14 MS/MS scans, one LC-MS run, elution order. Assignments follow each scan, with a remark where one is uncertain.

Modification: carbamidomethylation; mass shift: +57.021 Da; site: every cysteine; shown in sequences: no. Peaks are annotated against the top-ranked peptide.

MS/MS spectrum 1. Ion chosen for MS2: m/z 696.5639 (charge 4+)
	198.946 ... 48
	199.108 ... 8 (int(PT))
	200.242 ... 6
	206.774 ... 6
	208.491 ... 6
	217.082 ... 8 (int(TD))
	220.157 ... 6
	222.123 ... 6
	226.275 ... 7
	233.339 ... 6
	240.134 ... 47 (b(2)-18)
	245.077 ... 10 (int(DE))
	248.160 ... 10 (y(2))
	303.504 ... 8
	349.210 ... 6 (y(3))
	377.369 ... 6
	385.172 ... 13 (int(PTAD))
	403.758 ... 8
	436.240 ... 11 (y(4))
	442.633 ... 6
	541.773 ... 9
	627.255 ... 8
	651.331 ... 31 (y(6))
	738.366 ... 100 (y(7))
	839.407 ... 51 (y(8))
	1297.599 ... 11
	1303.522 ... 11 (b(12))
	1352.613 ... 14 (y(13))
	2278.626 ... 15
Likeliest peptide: EKEAEEGTDNAEKPTADETSTNSTTK, probability 90%
Formula: C110H179N31O53
Precursor mass error: +0.0 ppm

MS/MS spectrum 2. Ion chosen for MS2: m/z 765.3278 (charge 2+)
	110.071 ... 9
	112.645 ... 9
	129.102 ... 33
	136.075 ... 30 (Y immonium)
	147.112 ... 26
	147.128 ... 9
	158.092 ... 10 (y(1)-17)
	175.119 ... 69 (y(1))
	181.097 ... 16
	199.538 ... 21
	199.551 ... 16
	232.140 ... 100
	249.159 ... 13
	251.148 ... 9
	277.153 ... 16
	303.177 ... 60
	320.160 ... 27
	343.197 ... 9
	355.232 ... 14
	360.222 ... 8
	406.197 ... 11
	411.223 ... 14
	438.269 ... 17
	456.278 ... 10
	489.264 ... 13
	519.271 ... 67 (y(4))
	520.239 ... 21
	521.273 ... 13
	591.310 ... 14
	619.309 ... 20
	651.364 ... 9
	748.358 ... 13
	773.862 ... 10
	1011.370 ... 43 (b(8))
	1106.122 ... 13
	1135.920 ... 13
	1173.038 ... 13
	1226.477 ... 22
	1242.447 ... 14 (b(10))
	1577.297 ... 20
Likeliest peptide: YCTDREADCAIR, probability 90%
Formula: C60H96N20O23S2
Precursor mass error: +0.8 ppm
Protein match: Putative serine/arginine rich splicing factor (G4VBT2)

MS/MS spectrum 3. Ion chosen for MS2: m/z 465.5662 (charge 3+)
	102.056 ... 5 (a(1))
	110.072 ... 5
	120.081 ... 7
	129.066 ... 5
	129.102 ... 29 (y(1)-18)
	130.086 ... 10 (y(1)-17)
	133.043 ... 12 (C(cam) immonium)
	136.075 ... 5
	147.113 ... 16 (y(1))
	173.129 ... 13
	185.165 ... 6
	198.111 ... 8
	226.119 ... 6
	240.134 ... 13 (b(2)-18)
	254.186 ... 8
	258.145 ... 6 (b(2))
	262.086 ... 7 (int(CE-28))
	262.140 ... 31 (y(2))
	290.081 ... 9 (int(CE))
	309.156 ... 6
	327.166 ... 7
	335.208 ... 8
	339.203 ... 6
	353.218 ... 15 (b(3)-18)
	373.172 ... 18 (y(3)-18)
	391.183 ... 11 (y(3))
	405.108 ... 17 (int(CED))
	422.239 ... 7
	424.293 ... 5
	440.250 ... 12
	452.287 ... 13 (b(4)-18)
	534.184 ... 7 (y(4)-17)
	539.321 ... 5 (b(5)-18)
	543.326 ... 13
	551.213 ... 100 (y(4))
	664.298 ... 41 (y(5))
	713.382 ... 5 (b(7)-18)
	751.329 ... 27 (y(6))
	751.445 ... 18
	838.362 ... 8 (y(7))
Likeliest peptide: EKLVSSSLCEDK, probability 99%
Formula: C57H99N15O23S
Precursor mass error: +0.6 ppm

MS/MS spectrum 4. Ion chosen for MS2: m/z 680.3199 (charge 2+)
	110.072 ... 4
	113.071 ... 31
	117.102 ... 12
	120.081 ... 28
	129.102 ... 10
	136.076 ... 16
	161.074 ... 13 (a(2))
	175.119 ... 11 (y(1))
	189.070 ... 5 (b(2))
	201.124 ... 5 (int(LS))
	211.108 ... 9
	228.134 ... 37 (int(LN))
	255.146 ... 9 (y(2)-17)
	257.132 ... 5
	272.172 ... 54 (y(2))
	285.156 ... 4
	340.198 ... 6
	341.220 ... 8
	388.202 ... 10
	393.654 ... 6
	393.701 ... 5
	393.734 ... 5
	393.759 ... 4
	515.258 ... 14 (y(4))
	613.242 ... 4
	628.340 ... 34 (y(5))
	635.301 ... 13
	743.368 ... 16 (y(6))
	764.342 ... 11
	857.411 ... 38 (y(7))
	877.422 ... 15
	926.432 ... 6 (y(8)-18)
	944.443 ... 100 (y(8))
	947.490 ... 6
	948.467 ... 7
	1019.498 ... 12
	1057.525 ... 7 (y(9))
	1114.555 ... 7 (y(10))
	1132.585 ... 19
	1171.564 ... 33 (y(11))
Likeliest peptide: GMGGLSNDLNEPR, probability 99%
Formula: C54H90N18O21S
Precursor mass error: +0.3 ppm
Protein match: Coatomer subunit delta (A0A5K4F7M2)

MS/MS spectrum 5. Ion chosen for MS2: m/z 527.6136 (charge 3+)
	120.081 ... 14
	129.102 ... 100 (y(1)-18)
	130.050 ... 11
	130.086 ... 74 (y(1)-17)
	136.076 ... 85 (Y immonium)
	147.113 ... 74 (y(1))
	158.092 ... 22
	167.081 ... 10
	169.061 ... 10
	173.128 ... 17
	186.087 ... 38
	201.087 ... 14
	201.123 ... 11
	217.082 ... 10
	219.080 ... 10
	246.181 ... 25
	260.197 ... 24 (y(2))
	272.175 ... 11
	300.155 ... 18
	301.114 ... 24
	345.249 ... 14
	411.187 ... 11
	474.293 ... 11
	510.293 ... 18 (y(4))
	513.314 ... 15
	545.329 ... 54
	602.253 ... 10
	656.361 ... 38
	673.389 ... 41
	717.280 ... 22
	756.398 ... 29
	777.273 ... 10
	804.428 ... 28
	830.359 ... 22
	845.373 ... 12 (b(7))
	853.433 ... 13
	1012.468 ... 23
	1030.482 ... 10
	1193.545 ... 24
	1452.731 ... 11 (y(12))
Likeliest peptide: KDTDRNDIISYLK, probability 90%
Formula: C68H113N19O24
Precursor mass error: -1.0 ppm
Protein match: Cytochrome c-like protein (Q15EU2)
Another precursor seems to contribute: NADMSEEMQAEVVK (3+, m/z 527.57): b(2) 186.09 | y(2) 246.18 | b(3) 301.11 | y(3) 345.25 | y(4) 474.29 | y(5) 545.33 | y(6) 673.39 | b(7) 777.27 | y(7) 804.43

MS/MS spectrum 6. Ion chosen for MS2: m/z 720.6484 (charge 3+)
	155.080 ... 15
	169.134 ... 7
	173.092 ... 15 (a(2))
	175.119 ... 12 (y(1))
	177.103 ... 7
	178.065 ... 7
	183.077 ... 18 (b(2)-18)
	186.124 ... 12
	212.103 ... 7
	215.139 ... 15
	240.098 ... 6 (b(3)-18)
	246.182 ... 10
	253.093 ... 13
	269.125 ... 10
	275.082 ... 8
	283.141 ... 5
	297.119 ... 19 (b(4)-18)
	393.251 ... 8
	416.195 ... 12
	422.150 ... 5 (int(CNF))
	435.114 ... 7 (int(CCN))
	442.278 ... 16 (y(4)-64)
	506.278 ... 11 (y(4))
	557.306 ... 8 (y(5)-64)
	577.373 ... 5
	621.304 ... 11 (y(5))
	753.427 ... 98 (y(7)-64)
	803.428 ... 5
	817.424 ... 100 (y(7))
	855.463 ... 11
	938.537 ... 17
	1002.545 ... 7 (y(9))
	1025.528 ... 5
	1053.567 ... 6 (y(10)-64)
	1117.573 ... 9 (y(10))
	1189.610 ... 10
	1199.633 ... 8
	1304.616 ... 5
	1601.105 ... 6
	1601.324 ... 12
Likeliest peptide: EAGGFCCNFDGKPVDLM[Oxidation]AR, probability 90%
Formula: C90H138N26O30S3
Precursor mass error: -0.0 ppm
Protein match: Inositol-1-monophosphatase (A0A5K4FD47)

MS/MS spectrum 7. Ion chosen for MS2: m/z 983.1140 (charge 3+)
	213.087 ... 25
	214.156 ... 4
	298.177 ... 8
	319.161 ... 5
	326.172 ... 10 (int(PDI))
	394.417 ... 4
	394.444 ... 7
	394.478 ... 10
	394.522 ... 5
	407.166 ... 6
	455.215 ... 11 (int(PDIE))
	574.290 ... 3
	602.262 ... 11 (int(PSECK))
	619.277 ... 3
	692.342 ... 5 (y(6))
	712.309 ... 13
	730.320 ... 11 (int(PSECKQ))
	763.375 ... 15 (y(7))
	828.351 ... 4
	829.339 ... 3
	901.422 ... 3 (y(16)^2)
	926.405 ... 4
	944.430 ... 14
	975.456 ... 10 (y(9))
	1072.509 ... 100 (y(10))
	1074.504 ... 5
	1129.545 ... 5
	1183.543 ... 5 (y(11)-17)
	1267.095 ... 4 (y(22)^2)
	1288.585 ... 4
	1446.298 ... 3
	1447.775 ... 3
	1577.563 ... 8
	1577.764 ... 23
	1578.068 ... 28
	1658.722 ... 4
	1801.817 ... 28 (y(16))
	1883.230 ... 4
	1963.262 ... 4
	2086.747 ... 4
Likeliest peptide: MAPDIEFENVPSECKQPPDAGSCQIK, probability 60%

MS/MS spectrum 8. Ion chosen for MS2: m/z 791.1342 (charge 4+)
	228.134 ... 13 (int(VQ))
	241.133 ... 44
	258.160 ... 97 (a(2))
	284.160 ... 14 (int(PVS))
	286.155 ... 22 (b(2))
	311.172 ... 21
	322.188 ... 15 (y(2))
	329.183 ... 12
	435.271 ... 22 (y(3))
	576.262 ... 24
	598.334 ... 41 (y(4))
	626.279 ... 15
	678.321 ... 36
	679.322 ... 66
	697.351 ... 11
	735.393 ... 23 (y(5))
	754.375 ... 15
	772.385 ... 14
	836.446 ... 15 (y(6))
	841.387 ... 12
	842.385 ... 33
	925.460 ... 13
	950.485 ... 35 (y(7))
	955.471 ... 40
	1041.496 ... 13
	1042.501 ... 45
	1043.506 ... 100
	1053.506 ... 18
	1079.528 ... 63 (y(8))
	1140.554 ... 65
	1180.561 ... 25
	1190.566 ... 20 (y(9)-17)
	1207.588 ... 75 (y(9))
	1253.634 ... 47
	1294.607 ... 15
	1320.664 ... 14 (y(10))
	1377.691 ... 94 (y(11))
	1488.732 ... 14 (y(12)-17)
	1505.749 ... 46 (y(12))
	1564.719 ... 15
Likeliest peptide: WVPVSSGSKEPNCEVQGLQENTHYLFR, probability 90%
Formula: C139H209N39O44S
Precursor mass error: +1.3 ppm

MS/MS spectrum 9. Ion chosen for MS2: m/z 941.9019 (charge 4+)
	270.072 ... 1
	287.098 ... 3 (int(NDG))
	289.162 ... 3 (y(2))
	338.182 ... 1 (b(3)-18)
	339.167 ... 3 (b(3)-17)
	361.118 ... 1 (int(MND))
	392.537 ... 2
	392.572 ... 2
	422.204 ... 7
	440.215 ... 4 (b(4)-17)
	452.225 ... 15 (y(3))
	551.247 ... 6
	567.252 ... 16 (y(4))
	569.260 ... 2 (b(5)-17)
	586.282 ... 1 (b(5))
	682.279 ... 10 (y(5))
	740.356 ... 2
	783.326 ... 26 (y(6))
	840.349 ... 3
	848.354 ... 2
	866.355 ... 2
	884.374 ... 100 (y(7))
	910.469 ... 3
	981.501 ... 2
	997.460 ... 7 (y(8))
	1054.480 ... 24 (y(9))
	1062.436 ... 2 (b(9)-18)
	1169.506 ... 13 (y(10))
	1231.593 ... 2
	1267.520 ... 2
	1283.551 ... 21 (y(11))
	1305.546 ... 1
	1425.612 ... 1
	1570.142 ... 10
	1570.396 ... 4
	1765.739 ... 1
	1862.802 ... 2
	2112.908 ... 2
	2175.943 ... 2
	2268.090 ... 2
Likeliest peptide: QINTEYDESFLSHTNIDDNNMNDGITTDDYNR, probability 90%
Formula: C155H230N44O64S
Precursor mass error: -0.8 ppm
Protein match: Erythrocyte membrane protein, putative (A0A5K4F7L8)

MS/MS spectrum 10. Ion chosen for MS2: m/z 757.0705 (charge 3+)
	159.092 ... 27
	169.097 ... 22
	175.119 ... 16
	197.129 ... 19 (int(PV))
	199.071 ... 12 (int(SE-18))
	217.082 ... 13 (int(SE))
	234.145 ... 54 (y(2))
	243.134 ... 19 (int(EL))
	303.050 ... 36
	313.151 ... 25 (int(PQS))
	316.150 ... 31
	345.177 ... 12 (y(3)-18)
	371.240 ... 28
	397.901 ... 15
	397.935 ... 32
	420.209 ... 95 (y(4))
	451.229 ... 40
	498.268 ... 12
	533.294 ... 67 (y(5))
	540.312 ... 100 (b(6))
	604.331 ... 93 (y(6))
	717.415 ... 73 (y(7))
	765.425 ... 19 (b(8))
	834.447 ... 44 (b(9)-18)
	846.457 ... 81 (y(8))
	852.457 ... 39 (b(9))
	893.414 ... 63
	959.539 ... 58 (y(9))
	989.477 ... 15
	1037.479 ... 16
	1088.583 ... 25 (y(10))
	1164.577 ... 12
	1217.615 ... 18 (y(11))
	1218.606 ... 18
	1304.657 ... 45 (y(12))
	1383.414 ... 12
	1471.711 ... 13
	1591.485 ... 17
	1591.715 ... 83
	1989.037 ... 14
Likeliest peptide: SAGKPVPQSLSEELELAIGESK, probability 99%
Formula: C98H165N25O36
Precursor mass error: +2.1 ppm

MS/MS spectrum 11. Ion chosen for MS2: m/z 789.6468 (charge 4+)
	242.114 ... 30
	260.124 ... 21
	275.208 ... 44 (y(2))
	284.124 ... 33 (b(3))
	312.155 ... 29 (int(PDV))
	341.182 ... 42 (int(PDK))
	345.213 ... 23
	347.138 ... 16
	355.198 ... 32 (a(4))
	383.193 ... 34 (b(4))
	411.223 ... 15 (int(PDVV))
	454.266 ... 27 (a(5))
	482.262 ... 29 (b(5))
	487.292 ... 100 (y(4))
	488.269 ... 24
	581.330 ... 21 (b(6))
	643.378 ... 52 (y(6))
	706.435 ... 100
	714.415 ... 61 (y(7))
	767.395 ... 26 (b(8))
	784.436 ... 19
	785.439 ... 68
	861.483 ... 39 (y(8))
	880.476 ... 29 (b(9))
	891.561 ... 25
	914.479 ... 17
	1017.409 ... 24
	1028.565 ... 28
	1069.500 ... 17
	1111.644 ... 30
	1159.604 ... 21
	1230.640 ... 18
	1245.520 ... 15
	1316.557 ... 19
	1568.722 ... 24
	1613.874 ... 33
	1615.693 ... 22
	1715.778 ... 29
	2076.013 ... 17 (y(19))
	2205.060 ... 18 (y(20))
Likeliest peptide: APDVVVGELAEVDDTDRVEADVFAGVPDKK, probability 90%
Formula: C137H219N35O50
Precursor mass error: -2.8 ppm

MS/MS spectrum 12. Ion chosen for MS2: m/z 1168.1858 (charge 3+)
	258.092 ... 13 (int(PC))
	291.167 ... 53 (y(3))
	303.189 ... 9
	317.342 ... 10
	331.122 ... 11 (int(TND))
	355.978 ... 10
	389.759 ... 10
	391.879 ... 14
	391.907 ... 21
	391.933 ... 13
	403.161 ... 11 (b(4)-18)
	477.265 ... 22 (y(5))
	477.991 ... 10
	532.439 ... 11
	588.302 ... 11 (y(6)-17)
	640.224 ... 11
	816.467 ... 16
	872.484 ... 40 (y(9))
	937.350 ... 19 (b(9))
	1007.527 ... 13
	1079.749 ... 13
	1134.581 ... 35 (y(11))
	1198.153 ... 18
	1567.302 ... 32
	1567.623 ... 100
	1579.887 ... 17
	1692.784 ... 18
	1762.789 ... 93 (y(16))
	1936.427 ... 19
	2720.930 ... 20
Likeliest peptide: DGFTNDSEAVFSDLNQPCQNEDFGPLQSVGSK, probability 60%

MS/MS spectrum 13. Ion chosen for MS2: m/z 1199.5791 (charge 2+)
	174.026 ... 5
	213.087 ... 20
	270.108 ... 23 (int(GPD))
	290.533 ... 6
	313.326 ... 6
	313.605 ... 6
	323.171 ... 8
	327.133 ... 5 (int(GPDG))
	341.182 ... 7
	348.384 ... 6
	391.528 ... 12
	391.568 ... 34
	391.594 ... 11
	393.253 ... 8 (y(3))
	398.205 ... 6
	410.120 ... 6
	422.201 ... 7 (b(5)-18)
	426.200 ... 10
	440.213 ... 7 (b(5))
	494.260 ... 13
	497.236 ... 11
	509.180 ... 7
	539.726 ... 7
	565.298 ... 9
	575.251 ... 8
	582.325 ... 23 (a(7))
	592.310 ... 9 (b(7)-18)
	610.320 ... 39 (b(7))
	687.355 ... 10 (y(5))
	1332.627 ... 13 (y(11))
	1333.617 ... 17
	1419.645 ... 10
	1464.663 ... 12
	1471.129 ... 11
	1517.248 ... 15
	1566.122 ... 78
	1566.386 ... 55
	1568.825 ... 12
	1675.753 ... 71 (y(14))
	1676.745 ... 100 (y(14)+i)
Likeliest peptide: IGPDGVALPDMPFSNEAYMFVK, probability 90%
Formula: C110H164N24O32S2
Precursor mass error: +2.1 ppm
Protein match: Staphylococcal nuclease domain-containing protein (A0A5K4F452)

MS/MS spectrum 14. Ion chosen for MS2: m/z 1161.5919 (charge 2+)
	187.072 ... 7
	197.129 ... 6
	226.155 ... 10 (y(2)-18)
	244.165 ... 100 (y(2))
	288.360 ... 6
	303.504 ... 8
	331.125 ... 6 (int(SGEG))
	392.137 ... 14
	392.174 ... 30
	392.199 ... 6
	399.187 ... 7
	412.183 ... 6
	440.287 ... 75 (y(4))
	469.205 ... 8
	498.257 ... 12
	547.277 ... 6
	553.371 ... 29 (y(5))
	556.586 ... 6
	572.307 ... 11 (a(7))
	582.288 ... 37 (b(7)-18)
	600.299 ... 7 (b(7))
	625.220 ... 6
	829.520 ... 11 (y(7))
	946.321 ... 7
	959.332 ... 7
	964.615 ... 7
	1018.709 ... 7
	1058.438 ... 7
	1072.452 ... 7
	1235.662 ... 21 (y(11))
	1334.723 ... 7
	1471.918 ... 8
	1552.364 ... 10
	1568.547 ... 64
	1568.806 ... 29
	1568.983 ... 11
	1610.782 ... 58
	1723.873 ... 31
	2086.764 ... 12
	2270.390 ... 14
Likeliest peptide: GLSGEGVICDVGSFDYLLPVPK, probability 90%
Formula: C105H164N24O33S
Precursor mass error: +3.4 ppm

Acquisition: Species sampled: Schistosoma mansoni. Recorded for this sample: material: esophageal fragment; time: adult, 45 days after mouse infection. Digested with trypsin.